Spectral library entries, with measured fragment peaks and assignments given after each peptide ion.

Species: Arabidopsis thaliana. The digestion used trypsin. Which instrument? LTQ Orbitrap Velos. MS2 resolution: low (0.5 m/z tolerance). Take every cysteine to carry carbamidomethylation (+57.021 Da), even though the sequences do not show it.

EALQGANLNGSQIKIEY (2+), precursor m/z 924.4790
293.1;94 [y(2)-H2O]
424.3;91 [y(3) or b(4)-H2O]
552.3;309 [y(4) or b(6)-H2O]
665.5;78 [y(5)]
667.3;77 [b(7)-NH3]
683.5;643
759.2;108 [y(14)-H2O^2]
760.6;172
768.4;131
769.6;126
779.4;119 [b(8)-H2O]
798.5;224
815.9;207
824.8;1000 [y(15)^2]
825.5;204
832.3;129
834.4;272
885.2;111
948.1;92
966.4;217
1018.6;300
1034.5;80
1051.7;192 [y(9)]
1052.6;119 [y(9) isotope]
1147.6;129 [y(10)-NH3]
1149.7;95
1165.8;90
1225.8;148
1261.7;105 [y(11)-NH3]
1278.8;200 [y(11)]
1279.8;168 [y(11) isotope]
1280.6;121
1296.8;219 [b(13)]
1297.8;162 [b(13) isotope]
1331.8;104 [y(12)-H2O]
1406.8;156 [y(13)]
1407.9;201 [b(14)-NH3]
1408.9;78 [b(14)-NH3 isotope]
1424.8;88 [b(14)]
1538.1;94
ID confidence: 0.99